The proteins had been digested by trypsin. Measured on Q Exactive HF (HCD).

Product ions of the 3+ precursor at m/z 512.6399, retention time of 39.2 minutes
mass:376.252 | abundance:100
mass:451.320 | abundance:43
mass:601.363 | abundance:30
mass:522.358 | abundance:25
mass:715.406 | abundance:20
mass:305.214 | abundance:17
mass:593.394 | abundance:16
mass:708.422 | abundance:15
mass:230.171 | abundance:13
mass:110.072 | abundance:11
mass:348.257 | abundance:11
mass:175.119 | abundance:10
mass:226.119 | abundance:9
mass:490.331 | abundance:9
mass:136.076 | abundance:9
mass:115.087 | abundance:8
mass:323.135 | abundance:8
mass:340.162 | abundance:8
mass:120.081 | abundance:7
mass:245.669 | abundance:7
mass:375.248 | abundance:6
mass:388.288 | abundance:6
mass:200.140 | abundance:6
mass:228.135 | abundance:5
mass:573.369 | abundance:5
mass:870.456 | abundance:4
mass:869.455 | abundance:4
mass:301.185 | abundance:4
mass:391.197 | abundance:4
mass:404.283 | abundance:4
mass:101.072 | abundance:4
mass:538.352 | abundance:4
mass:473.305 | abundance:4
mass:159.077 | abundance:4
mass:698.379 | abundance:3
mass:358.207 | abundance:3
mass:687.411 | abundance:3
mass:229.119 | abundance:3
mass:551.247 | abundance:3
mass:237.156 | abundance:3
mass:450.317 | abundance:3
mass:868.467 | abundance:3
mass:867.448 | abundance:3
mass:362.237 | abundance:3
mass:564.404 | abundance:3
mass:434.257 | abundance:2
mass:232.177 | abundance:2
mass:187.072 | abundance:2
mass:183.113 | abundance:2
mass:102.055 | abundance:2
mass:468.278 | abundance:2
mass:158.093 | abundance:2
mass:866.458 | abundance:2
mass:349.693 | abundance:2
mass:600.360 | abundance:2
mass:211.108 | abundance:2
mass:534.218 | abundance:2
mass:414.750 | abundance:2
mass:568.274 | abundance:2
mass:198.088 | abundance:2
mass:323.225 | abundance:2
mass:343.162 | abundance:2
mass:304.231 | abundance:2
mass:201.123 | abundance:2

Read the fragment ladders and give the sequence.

The precursor has m/z 512.6399 and charge 3+, which gives a neutral mass of 1534.898 Da.

y series (read from the C-terminus; start 19.018, water plus a proton):
y1 451.320: +432.302 = K(+304.21)
y2 522.358: +71.038 = A
y3 593.394: +71.036 = A
y4 708.422: +115.028 = D
Step from the last y ion to MH+: 827.48 = residues not identified by this step

b ladder, read from the N-terminal end, beginning with a proton (1.007):
b1 376.252: +375.245 = A with the terminal +304.21
b2 473.305: +97.053 = P
b3 601.363: +128.058 = Q
b4 715.406: +114.043 = N

b 715.406 plus y 708.422 differs from the neutral mass plus two protons by 113.08 = L/I

It matches [+304.2071]-APQNLDAAK[+304.2071], which is 1534.896 Da by calculation. The masses do not tell L from I, so that choice is not read from the ladders.

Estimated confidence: near certain, 99%
Ion assignments: {"y1+": 451.32, "y2+": 522.36, "y3+": 593.39, "y4+": 708.42, "y6++": 468.28, "b1+": 376.25, "b2+": 473.31, "b3+": 601.36, "b4+": 715.41, "b4-NH3+": 698.38, "a1+": 348.26, "a3+": 573.37, "a4+": 687.41, "internal DA-CO": 159.08, "internal DA": 187.07, "internal NL-CO": 200.14, "internal LD-CO": 201.12, "internal PQ": 226.12, "internal NL": 228.14, "internal LD": 229.12, "internal PQN": 340.16, "internal NLD": 343.16, "internal PQNLD": 568.27, "imm Q": 101.07, "whole tag": 305.21}